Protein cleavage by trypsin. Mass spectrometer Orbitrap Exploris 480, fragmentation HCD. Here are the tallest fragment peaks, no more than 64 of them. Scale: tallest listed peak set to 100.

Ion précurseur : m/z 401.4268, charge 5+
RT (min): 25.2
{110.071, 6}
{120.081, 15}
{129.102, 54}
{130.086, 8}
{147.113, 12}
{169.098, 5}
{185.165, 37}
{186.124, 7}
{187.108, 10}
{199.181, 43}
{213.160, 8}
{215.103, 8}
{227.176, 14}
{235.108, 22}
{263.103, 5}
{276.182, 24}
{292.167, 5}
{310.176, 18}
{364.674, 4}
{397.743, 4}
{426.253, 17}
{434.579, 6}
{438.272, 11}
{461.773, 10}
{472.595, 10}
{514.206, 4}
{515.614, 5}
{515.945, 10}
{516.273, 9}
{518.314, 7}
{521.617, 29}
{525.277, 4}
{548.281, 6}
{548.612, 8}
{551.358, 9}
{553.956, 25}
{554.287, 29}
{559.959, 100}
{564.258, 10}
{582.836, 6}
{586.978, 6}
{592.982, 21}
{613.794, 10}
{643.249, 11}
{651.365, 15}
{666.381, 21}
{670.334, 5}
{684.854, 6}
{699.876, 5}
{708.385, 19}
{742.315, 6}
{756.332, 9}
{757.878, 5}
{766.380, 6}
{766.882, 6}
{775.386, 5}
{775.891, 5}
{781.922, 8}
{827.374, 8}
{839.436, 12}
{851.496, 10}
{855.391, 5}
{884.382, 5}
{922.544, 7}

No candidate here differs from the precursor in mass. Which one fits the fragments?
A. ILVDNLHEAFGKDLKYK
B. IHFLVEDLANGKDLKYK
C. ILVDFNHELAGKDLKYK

C, that is, ILVDFNHELAGKDLKYK.

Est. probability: 0.99
Fragment assignments: 110.07 is imm(H); 120.08 is imm(F); 129.10 is y1-H2O; 130.09 is y1-NH3; 147.11 is y1; 185.17 is int. LV-CO; 186.12 is int. GK; 187.11 is int. VD-CO; 199.18 is a2; 213.16 is int. LV; 215.10 is int. VD; 227.18 is b2; 235.11 is int. DF-CO; 263.10 is int. DF; 276.18 is y4^2+; 292.17 is y2-H2O; 310.18 is y2; 397.74 is y6^2+; 426.25 is y7^2+; 434.58 is y11^3+; 438.27 is y3; 461.77 is y8^2+; 472.60 is y12^3+; 514.21 is int. DFNH; 518.31 is y9^2+; 521.62 is y13^3+; 551.36 is y4; 559.96 is y14^3+; 582.84 is y10^2+; 592.98 is y15^3+; 651.37 is y11^2+; 666.38 is y5; 699.88 is y12-NH3^2+; 708.39 is y12^2+; 781.92 is y13^2+; 839.44 is b7; 851.50 is y7; 922.54 is y8